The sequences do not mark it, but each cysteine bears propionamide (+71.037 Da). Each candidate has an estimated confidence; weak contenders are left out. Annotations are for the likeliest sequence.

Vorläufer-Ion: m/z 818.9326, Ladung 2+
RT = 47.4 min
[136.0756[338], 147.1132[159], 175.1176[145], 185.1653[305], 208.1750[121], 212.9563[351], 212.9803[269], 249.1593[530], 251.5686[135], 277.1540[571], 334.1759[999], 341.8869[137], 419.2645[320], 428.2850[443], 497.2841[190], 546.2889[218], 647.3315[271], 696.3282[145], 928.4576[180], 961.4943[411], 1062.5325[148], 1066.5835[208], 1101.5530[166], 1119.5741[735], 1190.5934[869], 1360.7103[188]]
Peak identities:
imm(Y) 136.0756
y1 147.1132
a2 249.1593
b2 277.1540
b3 334.1759
y5 546.2889
y6 647.3315
y9 961.4943
y10 1062.5325
y11-H2O 1101.5530
y11 1119.5741
y12 1190.5934
y14 1360.7103
Ranked matches:
1) LYGIAGTTNVTGDQVK (confidence 99%)
PTMs: none; Elemental formula: C71H117N19O25; Monoisotopic mass: 1635.8468 Da

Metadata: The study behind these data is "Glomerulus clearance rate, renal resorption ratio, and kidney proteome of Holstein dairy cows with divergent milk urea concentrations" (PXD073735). Sample origin: Bos taurus. Recorded for this sample: strain: German Holstein; material: kidney cortex and medulla; medium: total mixed ration, 15% crude protein. The proteins were cleaved with trypsin. Tandem mass spectra were obtained on Q Exactive HF.